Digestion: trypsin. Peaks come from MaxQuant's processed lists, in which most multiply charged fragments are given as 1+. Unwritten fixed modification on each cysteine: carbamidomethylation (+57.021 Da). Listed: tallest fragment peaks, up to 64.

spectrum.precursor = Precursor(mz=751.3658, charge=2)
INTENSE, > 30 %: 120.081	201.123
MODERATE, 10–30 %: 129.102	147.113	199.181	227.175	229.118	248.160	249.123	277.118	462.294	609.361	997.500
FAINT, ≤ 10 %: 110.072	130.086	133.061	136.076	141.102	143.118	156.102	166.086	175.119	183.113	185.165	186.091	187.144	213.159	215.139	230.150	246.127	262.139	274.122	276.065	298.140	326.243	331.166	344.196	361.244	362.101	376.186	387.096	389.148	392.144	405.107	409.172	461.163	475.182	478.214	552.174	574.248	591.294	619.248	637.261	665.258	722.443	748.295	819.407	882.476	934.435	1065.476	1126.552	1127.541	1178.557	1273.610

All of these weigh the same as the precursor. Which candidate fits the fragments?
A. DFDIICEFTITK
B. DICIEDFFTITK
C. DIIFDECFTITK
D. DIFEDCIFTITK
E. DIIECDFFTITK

Option D, DIFEDCIFTITK. b and y ions matched: 5 for A, 8 for B, 7 for C, 12 for D and 7 for E.

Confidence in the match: confident
Fragment assignments: imm F at 120.081 | y_1-H2O at 129.102 | y_1-NH3 at 130.086 | y_1 at 147.113 | int(TI-CO) at 187.144 | a_2 at 201.123 | int(TI) at 215.139 | b_2 at 229.118 | y_2-H2O at 230.150 | int(CI-CO) at 246.127 | y_2 at 248.160 | int(FT) at 249.123 | int(CI) at 274.122 | int(DC) at 276.065 | int(FE) at 277.118 | y_3 at 361.244 | b_3 at 376.186 | int(EDC-H2O) at 387.096 | int(DCI) at 389.148 | int(FED) at 392.144 | int(EDC) at 405.107 | y_4 at 462.294 | int(FEDC) at 552.174 | y_5 at 609.361 | y_6 at 722.443 | y_7 at 882.476 | y_8 at 997.500 | y_9 at 1126.552 | y_10 at 1273.610